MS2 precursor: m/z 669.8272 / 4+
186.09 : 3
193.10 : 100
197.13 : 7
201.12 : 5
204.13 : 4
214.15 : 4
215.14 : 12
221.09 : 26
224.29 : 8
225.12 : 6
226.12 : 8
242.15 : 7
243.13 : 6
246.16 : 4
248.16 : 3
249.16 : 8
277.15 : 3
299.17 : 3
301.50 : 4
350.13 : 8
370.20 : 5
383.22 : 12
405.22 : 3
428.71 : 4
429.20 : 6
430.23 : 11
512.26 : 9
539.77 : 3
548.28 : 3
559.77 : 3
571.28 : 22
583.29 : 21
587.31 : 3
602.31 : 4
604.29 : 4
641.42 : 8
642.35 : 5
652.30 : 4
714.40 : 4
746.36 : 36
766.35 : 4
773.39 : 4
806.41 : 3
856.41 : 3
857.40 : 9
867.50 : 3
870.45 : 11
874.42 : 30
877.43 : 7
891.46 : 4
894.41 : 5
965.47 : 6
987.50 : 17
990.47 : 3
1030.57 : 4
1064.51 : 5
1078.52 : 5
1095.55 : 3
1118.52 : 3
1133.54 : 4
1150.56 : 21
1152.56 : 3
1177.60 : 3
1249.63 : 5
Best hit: GYELDTQGHLNQAVYLQYAEHAR, probability 0.99
Formula: C118H174N34O38
Mass error: +2.6 ppm
Matched intensity: 65%
Cleavages seen: 11 of 22
Protein: Acyl-CoA thioesterase (OGH68_15985, A0ABY6I751)
Residues: 11-33
Protein's organism: Streptomyces peucetius
Measured neutral mass: 2675.280 Da
Ions assigned:
m/z 246.16: y2
m/z 383.22: y3
m/z 512.26: y4
m/z 583.29: y5
m/z 746.36: y6
m/z 874.42: y7
m/z 987.50: y8
m/z 1150.56: y9
m/z 1249.63: y10
m/z 221.09: b2
m/z 350.13: b3
m/z 856.41: y7-18
m/z 857.40: y7-17
m/z 428.71: y7-18^2
m/z 429.20: y7-17^2
m/z 1133.54: y9-17
m/z 193.10: a2
m/z 186.09: QG internal
m/z 214.15: LQ-28 internal
m/z 215.14: EL-28 internal
m/z 225.12: EL-18 internal
m/z 242.15: LQ internal
m/z 243.13: EL internal
m/z 249.16: YL-28 internal
m/z 277.15: YL internal
m/z 299.17: QAV internal

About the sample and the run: Sample source (organism): Streptomyces peucetius subsp. caesius. The digesting enzyme was trypsin. The mass spectrometer used was Q Exactive HF, with HCD as the fragmentation method.